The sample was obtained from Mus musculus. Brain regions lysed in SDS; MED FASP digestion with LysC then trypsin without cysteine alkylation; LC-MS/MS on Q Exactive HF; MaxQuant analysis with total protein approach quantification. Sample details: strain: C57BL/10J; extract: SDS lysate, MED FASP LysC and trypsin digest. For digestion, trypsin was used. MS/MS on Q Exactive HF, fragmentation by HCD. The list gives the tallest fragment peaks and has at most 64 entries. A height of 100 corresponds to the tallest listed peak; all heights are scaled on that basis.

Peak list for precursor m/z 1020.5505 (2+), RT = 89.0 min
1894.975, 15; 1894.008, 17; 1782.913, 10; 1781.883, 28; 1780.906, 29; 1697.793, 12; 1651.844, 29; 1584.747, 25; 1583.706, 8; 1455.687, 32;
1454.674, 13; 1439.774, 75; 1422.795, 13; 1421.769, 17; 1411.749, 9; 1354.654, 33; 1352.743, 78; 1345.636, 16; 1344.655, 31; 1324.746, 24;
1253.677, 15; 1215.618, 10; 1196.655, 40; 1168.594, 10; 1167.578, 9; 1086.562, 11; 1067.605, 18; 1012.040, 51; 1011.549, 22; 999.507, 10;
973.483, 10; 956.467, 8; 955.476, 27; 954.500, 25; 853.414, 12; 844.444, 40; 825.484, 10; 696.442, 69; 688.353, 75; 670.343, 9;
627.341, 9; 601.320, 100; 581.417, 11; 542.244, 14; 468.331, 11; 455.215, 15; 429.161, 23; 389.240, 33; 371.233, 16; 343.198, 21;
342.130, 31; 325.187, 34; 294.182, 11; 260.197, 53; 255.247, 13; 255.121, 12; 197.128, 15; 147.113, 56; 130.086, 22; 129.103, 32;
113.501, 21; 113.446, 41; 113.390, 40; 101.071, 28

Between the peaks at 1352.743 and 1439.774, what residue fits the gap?
The spacing of 87.031 matches serine (S), whose residue mass is 87.032.

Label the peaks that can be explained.
147.113  y1 +K
260.197  y2 +L
389.240  y3 +E
601.320  y5 +PD
688.353  y6 +S
844.444  y8 +GV
973.483  y9 +E
1086.562  y10 +L
1215.618  y11 +E
1344.655  y12 +E
468.331  b4
581.417  b5 +L
696.442  b6 +D
825.484  b7 +E
1067.605  b9 +EL
1196.655  b10 +E
1253.677  b11 +G
627.341  b11^2
1352.743  b12 +V
1439.774  b13 +S
1651.844  b15 +PD
1780.906  b16 +E
129.103  y1-H2O
130.086  y1-NH3
371.233  y3-H2O
670.343  y6-H2O
955.476  y9-H2O
956.467  y9-NH3
1421.769  b13-H2O
1324.746  a12
1011.549  precursor-H2O^2
1012.040  precursor-NH3^2
342.130  int PDE
429.161  int SPDE
455.215  int PDEL

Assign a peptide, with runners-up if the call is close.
{"RLVVLDEELEGVSPDELK": "confident"}